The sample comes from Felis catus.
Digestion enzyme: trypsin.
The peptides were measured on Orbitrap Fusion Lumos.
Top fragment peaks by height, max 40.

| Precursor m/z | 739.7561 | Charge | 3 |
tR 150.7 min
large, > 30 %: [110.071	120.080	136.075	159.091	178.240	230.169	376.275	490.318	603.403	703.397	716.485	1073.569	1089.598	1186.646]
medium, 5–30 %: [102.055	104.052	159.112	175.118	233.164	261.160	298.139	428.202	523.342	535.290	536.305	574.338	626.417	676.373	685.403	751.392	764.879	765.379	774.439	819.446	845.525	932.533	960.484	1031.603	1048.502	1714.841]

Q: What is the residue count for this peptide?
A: It contains 15 residues.

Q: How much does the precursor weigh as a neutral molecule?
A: 2216.246 Da, calculated as (m/z − 1.00728) × 3.

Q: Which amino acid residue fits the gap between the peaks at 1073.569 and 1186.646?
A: Gap: 113.077 | Match: leucine or isoleucine (L/I) | Residue mass: 113.084

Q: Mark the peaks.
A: 102.055 E immonium; 159.091 W immonium; 159.112 a2; 230.169 tag ion; 376.275 y1; 490.318 y2; 603.403 y3; 716.485 y4; 751.392 b11++; 845.525 y5; 960.484 b7; 1031.603 y6; 1073.569 b8; 1186.646 b9

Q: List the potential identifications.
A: SVDGK(tmt)EDLIWELLNK(tmt)
Chance of being right: 0.99

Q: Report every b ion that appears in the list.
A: b7, b8, b9 and b11.